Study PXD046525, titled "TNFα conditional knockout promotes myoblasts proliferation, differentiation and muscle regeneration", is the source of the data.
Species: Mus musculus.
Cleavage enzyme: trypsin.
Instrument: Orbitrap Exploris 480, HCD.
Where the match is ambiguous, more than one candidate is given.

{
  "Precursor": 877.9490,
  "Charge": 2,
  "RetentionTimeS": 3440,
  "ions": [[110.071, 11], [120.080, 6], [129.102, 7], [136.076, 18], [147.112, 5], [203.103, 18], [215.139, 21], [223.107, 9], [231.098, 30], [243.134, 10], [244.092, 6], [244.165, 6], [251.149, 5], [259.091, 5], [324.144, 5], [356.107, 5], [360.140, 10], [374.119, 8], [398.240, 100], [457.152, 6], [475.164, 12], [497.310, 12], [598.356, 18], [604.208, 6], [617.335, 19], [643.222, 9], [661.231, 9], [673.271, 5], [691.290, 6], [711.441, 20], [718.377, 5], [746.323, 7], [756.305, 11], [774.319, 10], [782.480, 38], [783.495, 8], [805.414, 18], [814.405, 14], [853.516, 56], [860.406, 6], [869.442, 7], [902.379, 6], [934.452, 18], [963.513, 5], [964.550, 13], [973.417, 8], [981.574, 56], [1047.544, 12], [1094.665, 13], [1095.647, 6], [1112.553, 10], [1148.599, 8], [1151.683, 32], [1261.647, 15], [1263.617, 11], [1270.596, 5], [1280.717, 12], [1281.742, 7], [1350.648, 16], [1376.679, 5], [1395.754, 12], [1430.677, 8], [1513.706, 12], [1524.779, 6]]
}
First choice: TEEDEGLQAALTVPGPK (99%)
Formula: C75H123N19O29 | Monoisotopic mass: 1753.8734 Da | Precursor mass error: +5.7 ppm | Intensity explained: 67% | Organism: Mus musculus | Observed mass: 1753.883 Da | Order not fixed by the main ion series: T1-E2, P14-G15
Fragment matches: 147.112 y1, 244.165 y2, 398.240 y4, 497.310 y5, 598.356 y6, 711.441 y7, 782.480 y8, 853.516 y9, 981.574 y10, 1094.665 y11, 1151.683 y12, 1280.717 y13, 1395.754 y14, 1524.779 y15, 231.098 b2, 360.140 b3, 475.164 b4, 604.208 b5, 661.231 b6, 774.319 b7, 902.379 b8, 973.417 b9, 129.102 y1-H2O, 964.550 y10-NH3, 457.152 b4-H2O, 643.222 b6-H2O, 756.305 b7-H2O, 203.103 a2, 746.323 a7, 869.442 parent-NH3++, 215.139 int(LT), 259.091 int(EE), 356.107 int(EED-H2O), 374.119 int(EED)